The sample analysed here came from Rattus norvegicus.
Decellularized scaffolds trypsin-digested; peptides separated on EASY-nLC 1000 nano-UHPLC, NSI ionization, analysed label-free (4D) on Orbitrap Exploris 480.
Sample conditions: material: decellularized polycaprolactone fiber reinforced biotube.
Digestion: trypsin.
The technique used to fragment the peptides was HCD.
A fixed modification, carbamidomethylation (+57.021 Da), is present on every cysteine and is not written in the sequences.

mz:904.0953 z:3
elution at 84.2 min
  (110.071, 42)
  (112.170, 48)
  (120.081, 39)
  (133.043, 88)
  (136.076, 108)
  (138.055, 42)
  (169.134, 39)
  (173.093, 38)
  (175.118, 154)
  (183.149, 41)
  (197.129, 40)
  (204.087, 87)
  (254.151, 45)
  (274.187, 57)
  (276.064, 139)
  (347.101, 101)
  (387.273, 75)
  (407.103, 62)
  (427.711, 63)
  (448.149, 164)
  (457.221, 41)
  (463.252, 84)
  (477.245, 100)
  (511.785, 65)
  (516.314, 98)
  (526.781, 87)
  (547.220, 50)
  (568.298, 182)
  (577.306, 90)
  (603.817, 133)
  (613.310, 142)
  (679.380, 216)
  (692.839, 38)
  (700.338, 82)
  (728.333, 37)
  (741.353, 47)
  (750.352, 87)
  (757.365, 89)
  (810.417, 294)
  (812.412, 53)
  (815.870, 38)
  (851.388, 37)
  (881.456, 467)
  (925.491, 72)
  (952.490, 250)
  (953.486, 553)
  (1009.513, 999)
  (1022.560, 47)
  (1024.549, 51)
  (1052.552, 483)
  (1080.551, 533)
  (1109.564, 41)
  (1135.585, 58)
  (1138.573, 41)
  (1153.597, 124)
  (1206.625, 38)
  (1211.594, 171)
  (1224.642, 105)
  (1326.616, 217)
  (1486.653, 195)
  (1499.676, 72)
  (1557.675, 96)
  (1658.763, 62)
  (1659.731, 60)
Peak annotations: y9 = 1009.513, b10 = 953.486, y10 = 1080.551, b11 = 1052.552, y7 = 881.456, y6 = 810.417, y8 = 952.490, y12 = 1326.616, y5 = 679.380, y13 = 1486.653, b12-H2O++ = 568.298, y11 = 1211.594, int(TACD) = 448.149, y1 = 175.118, b6 = 613.310, int(CD) = 276.064, b13-H2O++ = 603.817, b12 = 1153.597, imm. Y = 136.076, b13 = 1224.642, int(ACD) = 347.101, b10++ = 477.245, y4 = 516.314, y14 = 1557.675, b12++ = 577.306, b8 = 757.365, imm. C(cam) = 133.043, b15++ = 750.352, b11++ = 526.781, b7 = 700.338, y3 = 387.273, a10 = 925.491, b15 = 1499.676, b9++ = 427.711, int(CDM) = 407.103, b12-H2O = 1135.585, y2 = 274.187, b15-H2O++ = 741.353, int(GPV) = 254.151, imm. H = 110.071, b4 = 457.221, int(PV) = 197.129, int(PV-CO) = 169.134, b16++ = 815.870, b13-H2O = 1206.625, b14++ = 692.839, int(TA) = 173.093, b17++ = 851.388
Ranked matches:
1) GYVHGVSGPVVTACDMAGAAMYELVR [secure, 99%]
Molecular formula: C117H184N32O36S3
Monoisotopic mass: 2709.2713 Da
Precursor mass error: -2.7 ppm
Share of listed intensity explained: 90%
Backbone bonds with an ion: 21 of 25
Source protein: V-type proton ATPase catalytic subunit A (Atp6v1a, A0A1W2Q641)
Measured neutral mass: 2709.264 Da
Peptide ends: one end was not made by the enzyme
Residues whose order the peaks leave open: G1-H4, G5-V6